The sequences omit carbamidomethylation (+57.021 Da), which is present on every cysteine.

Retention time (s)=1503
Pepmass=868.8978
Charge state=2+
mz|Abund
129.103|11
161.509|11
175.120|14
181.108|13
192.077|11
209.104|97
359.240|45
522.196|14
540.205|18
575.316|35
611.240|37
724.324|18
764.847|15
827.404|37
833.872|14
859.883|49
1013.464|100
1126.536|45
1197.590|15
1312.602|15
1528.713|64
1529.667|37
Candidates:
1) AHTDDAIGEHDTDALR	99%
Formula: C70H109N23O29; Error: +2.8 ppm; Backbone bonds with an ion: 9 of 15; Protein: Cyclic beta 1-2 glucan synthetase (BruAb1_0108, Q57FR0); Position in protein: 1242-1257; Taxon: Brucella abortus; Precursor neutral mass: 1735.781 Da; Residues whose order the peaks leave open: A1-H2, T3-D4, G8-E9, H10-D11, T12-D13, A14-L15
Labelled peaks: 175.12 -> y1; 181.11 -> a2; 209.10 -> b2; 359.24 -> y3; 522.20 -> b5-H2O; 540.21 -> b5; 575.32 -> y5; 611.24 -> b6; 724.32 -> b7; 764.85 -> y14^2; 827.40 -> y7; 859.88 -> precursor-H2O^2; 1013.46 -> y9; 1126.54 -> y10; 1197.59 -> y11; 1312.60 -> y12; 1528.71 -> y14

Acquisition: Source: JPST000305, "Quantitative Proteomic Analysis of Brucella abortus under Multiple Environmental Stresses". organism=Brucella abortus. Conditions of this sample: strain: 104-M; material: cells. The proteins were cleaved with trypsin. Run on Q Exactive.